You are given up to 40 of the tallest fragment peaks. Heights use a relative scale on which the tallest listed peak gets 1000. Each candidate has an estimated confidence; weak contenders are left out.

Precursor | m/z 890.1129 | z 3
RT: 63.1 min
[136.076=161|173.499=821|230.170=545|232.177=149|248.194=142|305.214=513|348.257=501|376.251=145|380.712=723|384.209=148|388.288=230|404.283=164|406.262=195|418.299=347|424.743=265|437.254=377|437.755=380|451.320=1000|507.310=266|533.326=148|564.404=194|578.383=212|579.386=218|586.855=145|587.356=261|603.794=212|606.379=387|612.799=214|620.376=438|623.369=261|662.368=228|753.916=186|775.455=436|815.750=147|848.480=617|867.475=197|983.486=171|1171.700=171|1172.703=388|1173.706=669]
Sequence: (tmtpro)-ALMM(ox)ESGTTMVGYQPQGDK(tmtpro) (good)
Precursor mass error: -1.3 ppm; Share of listed intensity explained: 31%; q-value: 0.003; Protein: Glutamate decarboxylase 1 (Gad1, P18088); Residues: 543-561
Assigned peaks: imm. Y (136.08), cleaved tag (305.21), a1 (348.26), b1 (376.25), y5^2 (424.74), y1 (451.32), b3 (620.38), y3 (623.37), y5 (848.48), b6 (983.49)

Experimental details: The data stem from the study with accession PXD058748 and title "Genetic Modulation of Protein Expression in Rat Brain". The material is from Rattus norvegicus. Experimental condition: material: whole brain. The protease used was trypsin. Acquisition: HCD on Orbitrap Fusion.